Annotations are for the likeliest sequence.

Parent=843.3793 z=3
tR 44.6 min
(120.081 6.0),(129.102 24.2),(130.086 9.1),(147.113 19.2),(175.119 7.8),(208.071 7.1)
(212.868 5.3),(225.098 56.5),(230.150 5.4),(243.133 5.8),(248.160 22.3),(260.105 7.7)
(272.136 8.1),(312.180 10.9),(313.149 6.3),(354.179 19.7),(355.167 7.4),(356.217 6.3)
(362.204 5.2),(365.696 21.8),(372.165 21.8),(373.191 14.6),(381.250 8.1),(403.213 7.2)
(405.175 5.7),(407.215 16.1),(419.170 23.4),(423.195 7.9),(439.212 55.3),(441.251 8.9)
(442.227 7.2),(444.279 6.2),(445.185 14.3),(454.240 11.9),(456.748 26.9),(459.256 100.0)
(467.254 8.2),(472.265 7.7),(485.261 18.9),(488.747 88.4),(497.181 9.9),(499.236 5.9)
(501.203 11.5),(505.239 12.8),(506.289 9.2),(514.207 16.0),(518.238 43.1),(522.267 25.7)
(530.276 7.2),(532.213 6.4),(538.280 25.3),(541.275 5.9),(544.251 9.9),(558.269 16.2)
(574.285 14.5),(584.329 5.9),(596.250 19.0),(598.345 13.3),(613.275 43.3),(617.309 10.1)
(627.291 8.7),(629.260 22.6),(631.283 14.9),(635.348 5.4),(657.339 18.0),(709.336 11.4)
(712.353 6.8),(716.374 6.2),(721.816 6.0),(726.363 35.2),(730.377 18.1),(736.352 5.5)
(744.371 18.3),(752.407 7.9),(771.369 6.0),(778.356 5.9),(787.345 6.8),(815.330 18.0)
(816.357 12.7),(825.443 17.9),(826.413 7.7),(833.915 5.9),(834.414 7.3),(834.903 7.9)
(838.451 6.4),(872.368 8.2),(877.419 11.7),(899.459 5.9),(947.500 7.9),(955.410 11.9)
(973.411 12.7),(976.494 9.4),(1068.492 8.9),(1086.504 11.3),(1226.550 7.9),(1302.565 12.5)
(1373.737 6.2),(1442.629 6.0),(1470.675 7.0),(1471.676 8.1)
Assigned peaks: y1 = 147.113, y2 = 248.160, y3 = 362.204, y4 = 459.256, y5 = 574.285, y6 = 730.377, y6(2+) = 365.696, y7 = 877.419, y7(2+) = 439.212, y8 = 976.494, y8(2+) = 488.747, y9(2+) = 538.280, y10 = 1226.550, y12 = 1442.629, y12(2+) = 721.816, y13(2+) = 778.356, b2 = 225.098, b3 = 372.165, b4 = 501.203, b5 = 629.260, b7 = 872.368, b8 = 973.411, b9 = 1086.504, b11 = 1302.565, y1-18 = 129.102, y1-17 = 130.086, y2-18 = 230.150, y4-18 = 441.251, y4-17 = 442.227, y7-64(2+) = 407.215, y8-64(2+) = 456.748, b8-18 = 955.410, b9-18 = 1068.492, internal RD = 272.136, internal PNT = 313.149, internal VM[+15.9949]R = 403.213, internal FEQ = 405.175, internal M[+15.9949]RD = 419.170, internal VM[+15.9949]RD = 518.238, imm(F) = 120.081
First choice: SHFEQWGTLTDC[+47.9847]VVM[+15.9949]RDPNTK
ID confidence: 90%
Next best: -
Chemical formula: C106H162N30O38S2
Monoisotopic mass: 2527.1108 Da
Share of listed intensity explained: 54%
Cleavages seen: 17 of 20
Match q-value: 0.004
Measured neutral mass: 2527.116 Da
Residues whose order the peaks leave open: S1-H2, W6-G7, T10-D11

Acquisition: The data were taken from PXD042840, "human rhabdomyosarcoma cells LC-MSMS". Sample species: Homo sapiens. Conditions of this sample: run type: blank. Digest: trypsin. Acquisition: HCD on Q Exactive HF.